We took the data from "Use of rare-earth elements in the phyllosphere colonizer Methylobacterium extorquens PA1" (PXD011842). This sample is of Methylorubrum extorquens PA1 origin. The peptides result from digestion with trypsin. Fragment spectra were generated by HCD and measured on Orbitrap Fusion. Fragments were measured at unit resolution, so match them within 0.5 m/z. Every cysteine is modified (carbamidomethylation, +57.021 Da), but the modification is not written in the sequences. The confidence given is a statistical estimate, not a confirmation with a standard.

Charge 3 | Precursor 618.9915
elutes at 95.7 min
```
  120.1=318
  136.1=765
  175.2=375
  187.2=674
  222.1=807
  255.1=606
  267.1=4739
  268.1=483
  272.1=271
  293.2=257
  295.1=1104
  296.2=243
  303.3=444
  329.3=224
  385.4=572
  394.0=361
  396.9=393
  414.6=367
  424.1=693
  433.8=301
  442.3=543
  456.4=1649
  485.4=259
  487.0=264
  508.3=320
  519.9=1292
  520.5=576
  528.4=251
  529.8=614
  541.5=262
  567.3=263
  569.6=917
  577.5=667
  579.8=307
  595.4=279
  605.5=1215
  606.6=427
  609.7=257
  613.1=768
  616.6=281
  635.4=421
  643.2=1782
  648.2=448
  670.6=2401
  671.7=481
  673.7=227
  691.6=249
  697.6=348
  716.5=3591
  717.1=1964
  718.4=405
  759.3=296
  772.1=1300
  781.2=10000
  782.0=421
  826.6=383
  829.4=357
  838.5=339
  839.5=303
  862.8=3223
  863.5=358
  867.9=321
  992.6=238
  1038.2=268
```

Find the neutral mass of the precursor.
Applying (m/z − 1.00728) × 3 yields 1853.953 Da.

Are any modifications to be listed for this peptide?
None.

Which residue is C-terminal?
Arginine (R)

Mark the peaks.
175.2 = y1 +R | 456.4 = y4 +ALP | 670.6 = y6 +TI | 519.9 = y9^2 +RLV | 577.5 = y10^2 +D | 643.2 = y11^2 +M | 716.5 = y12^2 +F | 781.2 = y13^2 +E | 862.8 = y14^2 +Y | 295.1 = b2 +MY | 772.1 = y13-H2O^2 | 267.1 = a2 | 569.6 = y5 or y14-H2O^3 | 120.1 = imm(F) | 136.1 = imm(Y) | 671.7 = y6 isotope

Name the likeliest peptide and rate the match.
1. MYEFMDRLVTIALPR (confidence 0.99)

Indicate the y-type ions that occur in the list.
y1, y4, y6, y9, y10, y11, y12, y13 and y14.

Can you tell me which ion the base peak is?
The peak at m/z 781.2 is assigned to y13^2, which represents the last 13 residues (EFMDRLVTIALPR), charge 2+.